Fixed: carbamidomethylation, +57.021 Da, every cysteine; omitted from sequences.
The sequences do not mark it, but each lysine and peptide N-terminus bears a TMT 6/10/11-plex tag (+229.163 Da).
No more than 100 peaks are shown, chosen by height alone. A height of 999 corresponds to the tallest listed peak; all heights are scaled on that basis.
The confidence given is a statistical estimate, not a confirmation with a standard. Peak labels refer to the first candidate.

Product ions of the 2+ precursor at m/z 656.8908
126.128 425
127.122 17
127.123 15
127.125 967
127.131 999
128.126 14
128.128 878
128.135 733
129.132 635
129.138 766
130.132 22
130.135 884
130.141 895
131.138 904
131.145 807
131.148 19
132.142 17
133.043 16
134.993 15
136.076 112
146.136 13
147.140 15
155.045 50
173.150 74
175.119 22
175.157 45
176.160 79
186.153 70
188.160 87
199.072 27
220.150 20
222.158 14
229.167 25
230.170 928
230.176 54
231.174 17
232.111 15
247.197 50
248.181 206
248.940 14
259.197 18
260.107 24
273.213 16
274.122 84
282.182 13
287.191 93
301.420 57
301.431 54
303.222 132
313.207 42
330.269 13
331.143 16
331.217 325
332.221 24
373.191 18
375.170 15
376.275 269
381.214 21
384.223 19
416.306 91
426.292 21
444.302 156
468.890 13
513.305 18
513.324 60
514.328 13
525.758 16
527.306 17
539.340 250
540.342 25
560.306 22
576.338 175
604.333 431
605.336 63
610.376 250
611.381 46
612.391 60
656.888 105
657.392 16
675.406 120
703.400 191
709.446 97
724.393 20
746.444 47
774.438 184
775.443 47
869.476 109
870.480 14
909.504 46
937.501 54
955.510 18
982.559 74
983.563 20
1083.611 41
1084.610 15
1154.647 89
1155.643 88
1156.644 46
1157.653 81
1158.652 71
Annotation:
376.275	y1 +K
539.340	y2 +Y
610.376	y3 +A
709.446	y4 +V
869.476	y5 +C
982.559	y6 +L
331.217	b1 +T
444.302	b2 +L
604.333	b3 +C
703.400	b4 +V
774.438	b5 +A
937.501	b6 +Y
426.292	b2-H2O
303.222	a1
416.306	a2
576.338	a3
675.406	a4
746.444	a5
909.504	a6
656.888	p++
232.111	internal CV-CO
260.107	internal CV
274.122	internal LC
331.143	internal CVA
373.191	internal LCV
133.043	Imm-C(cam)
136.076	Imm-Y
230.170	whole tag
126.128	reporter
127.122	reporter
127.123	reporter
127.125	reporter
127.131	reporter
128.126	reporter
128.128	reporter
128.135	reporter
129.132	reporter
129.138	reporter
130.132	reporter
130.135	reporter
130.141	reporter
131.138	reporter
131.145	reporter
131.148	reporter
132.142	reporter M+1
231.174	whole tag M+1
332.221	b1 M+1
540.342	y2 M+1
605.336	b3 M+1
611.381	y3 M+1
657.392	p++ M+1
775.443	b5 M+1
870.480	y5 M+1
983.563	y6 M+1
Matches: {"TLCVAYK": 0.99}
Molecular formula: C54[13C]8H103N11[15N]2O15S
Calculated mass: 1311.7626 Da
Mass error: +3.4 ppm
Explained intensity: 88%
Bonds covered: 6 of 6
Residues whose order the peaks leave open: none

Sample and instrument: The sample was taken from Mus musculus. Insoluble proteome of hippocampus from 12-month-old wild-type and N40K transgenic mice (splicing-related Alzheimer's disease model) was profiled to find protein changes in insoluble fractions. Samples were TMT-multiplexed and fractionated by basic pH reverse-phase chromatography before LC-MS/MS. The sample: run type: fraction series; material: hippocampus; time: 12 months of age; extract: RIPA-insoluble fraction (8 M urea, 2% SDS); tmt mix: wild type and N40K transgenic; fraction: 25. Digestion of the proteins employed trypsin. MS instrument: Q Exactive HF | fragmentation: HCD.